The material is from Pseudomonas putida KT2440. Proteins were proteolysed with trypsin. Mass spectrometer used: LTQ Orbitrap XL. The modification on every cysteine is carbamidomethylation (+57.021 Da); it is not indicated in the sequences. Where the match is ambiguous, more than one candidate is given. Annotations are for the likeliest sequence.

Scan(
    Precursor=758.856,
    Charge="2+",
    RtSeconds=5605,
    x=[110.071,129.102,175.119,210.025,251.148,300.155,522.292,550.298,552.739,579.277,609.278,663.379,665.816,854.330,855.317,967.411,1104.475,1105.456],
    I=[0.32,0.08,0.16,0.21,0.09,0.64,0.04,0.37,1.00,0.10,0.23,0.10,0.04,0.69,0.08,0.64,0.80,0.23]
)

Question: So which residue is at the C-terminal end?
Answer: The residue is arginine (R).

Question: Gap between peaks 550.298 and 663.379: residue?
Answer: Taking the difference yields 113.081, in agreement with leucine or isoleucine (L/I), residue mass 113.084.

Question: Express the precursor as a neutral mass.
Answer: Taking the proton mass 1.00728 off the m/z and then multiplying by 2 gives 1515.697 Da.

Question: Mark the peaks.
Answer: y1 +R 175.119, y5 579.277, y7 +CD 854.330, y8 +I 967.411, y9 +H 1104.475, y9++ 552.739, y10++ +I 609.278, y11++ +I 665.816, b3 +ADI 300.155, b5 +IH 550.298, b6 +I 663.379, IH internal 251.148, imm(H) 110.071

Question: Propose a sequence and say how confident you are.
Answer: ADIIHICDETSSR - firm, 99%

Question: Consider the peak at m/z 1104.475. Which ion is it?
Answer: It is y9 at m/z 1104.475: the last 9 residues (HICDETSSR), charge 1+.

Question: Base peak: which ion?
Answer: The ion at m/z 552.739 is y9++, corresponding to the last 9 residues (HICDETSSR), charge 2+.